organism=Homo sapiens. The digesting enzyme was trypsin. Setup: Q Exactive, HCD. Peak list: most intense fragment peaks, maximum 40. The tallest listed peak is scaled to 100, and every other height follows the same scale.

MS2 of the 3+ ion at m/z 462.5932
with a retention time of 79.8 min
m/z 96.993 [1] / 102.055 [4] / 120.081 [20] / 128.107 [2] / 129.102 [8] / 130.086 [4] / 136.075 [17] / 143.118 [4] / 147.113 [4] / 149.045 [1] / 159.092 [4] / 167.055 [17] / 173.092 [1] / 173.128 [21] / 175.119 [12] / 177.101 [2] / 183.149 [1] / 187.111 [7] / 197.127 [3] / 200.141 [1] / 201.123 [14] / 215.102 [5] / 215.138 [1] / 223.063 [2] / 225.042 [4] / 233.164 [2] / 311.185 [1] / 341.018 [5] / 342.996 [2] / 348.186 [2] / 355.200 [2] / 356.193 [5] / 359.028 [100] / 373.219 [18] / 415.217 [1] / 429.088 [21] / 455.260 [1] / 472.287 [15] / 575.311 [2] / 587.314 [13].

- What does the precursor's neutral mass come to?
  A neutral mass of 1384.758 Da follows from (m/z − 1.00728) × 3.

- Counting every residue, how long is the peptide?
  13 residues.

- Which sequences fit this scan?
  #1 SLVDLTAVDVPTR (very strong)

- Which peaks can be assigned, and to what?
  y1 at 175.119, y3 at 373.219, y3 2+ at 187.111, y4 at 472.287, y5 at 587.314, b2 at 201.123, b4 at 415.217, y3-NH3 at 356.193, y4-NH3 at 455.260, a2 at 173.128

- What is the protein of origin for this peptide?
  NADH dehydrogenase [ubiquinone] iron-sulfur protein 3, mitochondrial (NDUFS3, O75489), residues 110 to 122.

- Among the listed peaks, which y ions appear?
  y1, y3, y4 and y5.

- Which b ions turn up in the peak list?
  b2 and b4.

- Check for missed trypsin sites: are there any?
  None.